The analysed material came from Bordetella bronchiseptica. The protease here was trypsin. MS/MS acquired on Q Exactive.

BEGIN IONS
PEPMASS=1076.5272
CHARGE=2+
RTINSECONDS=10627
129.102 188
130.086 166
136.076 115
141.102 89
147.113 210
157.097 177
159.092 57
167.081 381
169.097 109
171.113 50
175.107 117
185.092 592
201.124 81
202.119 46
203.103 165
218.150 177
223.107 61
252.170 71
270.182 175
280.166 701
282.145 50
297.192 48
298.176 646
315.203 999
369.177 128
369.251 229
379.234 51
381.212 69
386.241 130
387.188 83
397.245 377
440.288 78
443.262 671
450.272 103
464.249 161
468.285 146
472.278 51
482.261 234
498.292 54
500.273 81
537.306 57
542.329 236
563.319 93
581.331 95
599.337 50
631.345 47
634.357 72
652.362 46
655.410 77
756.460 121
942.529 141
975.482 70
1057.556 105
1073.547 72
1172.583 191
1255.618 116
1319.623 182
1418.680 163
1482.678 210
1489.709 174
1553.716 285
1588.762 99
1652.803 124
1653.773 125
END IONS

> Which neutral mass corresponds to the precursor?
With 1.00728 as the proton mass, (m/z − 1.00728) × 2 = 2151.040 Da.

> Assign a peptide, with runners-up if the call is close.
  TTPSIVAYM(ox)DDGETLVGAPAK | secure, 99%

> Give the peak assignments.
147.113 (y1), 218.150 (y2), 315.203 (y3), 386.241 (y4), 443.262 (y5), 542.329 (y6), 655.410 (y7), 756.460 (y8), 942.529 (y10), 1057.556 (y11), 1172.583 (y12), 1319.623 (y13), 1482.678 (y14), 1553.716 (y15), 1652.803 (y16), 975.482 (y19++), 203.103 (b2), 387.188 (b4), 500.273 (b5), 599.337 (b6), 129.102 (y1-H2O), 130.086 (y1-NH3), 201.124 (y2-NH3), 297.192 (y3-H2O), 298.176 (y3-NH3), 1255.618 (y13-CH4SO), 1418.680 (y14-CH4SO), 1489.709 (y15-CH4SO), 185.092 (b2-H2O), 282.145 (b3-H2O), 369.177 (b4-H2O), 482.261 (b5-H2O), 581.331 (b6-H2O), 652.362 (b7-H2O), 175.107 (a2), 472.278 (a5), 141.102 (internal AP-CO), 157.097 (internal VG), 169.097 (internal AP), 171.113 (internal VA), 270.182 (internal LVG), 397.245 (internal PSIV), 468.285 (internal PSIVA), 631.345 (internal PSIVAY), 136.076 (Imm-Y)